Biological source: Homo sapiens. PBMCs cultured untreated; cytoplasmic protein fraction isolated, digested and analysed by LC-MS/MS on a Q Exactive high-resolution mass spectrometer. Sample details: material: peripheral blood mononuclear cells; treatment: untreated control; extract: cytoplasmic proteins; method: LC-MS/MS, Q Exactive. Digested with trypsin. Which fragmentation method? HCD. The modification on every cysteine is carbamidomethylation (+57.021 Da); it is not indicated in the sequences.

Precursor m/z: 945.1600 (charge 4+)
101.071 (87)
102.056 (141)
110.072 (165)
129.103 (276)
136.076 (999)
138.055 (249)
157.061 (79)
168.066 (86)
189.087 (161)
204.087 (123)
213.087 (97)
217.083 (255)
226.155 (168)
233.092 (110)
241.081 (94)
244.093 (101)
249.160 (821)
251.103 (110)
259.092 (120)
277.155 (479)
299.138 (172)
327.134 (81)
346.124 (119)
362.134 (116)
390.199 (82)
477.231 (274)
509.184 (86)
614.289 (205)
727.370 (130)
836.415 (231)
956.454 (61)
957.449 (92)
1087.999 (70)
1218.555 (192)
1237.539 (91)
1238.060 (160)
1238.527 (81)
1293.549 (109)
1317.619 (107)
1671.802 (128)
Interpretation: IYYSEETSSDQGNEDEEEPKEVSSSTELHSNEK with an M+1 precursor
Match confidence: 90%
Modified residues: none
Formula: C155H234N40O70
Intensity explained: 84%
Protein: 1-phosphatidylinositol 4,5-bisphosphate phosphodiesterase gamma-1 (PLCG1, P19174)
Location: 517-549
Species: Homo sapiens
Order taken from the database: I1-Y2, Y3-Q11, G12-E18, P19-E21, T26-E27, N31-K33
Fragment assignments:
y3 +NEK 390.199
y4 +S 477.231
y5 +H 614.289
y6 +L 727.370
y8 +TE 957.449
y11 +SSS 1218.555
y12 +V 1317.619
y15 +PKE 1671.802
y15²⁺ 836.415
y22²⁺ 1237.539
b2 +IY 277.155
y1-H2O 129.103
y5-NH3²⁺ 299.138
y17-H2O²⁺ 956.454
a2 249.160
internal-TS 189.087
internal-SE 217.083
internal-PK 226.155
internal-YS-H2O 233.092
internal-EE-H2O 241.081
internal-DQ 244.093
internal-YS 251.103
internal-EE 259.092
internal-YY 327.134
internal-SEE 346.124
internal-YSEE 509.184
Imm-Q 101.071
Imm-E 102.056
Imm-H 110.072
Imm-Y 136.076